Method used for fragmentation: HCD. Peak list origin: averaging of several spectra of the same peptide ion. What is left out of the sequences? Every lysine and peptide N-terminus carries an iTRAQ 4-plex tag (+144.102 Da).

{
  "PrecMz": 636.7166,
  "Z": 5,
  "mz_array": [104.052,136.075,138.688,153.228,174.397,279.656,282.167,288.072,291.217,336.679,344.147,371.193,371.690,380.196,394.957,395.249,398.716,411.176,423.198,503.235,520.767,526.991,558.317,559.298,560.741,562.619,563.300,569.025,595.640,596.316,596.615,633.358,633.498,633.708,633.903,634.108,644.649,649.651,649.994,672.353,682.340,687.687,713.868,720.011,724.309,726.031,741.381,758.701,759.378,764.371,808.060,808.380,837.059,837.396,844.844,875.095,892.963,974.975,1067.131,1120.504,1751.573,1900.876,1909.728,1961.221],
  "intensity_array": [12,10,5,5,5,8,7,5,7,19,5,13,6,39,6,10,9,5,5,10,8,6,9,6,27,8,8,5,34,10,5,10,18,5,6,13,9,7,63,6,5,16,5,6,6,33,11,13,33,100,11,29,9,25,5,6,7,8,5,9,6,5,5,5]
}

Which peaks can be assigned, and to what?
M immonium = 104.052, Y immonium = 136.075, b3++ = 279.656, b1 = 282.167, y1 = 291.217, b4++ = 336.679, DDL internal = 344.147, b5-H2O++ = 371.193, b5-NH3++ = 371.690, b5++ = 380.196, b2 = 395.249, b7++ = 503.235, y8++ = 520.767, b3 = 558.317, b8++ = 560.741, y4 = 633.358, y14+++ = 649.651, b4 = 672.353, b5-H2O = 741.381, b5 = 759.378, b8 = 1120.504

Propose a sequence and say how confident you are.
HIYNSMDDLYVEKENGHNVNNNK
Confidence in the match: 0.99

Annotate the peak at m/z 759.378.
The peak at m/z 759.378 is the ion b5, which here means the first 5 residues (HIYNS), charge 1+.

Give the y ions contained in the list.
y1, y4, y8 and y14.

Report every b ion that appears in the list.
b1, b2, b3, b4, b5, b7 and b8.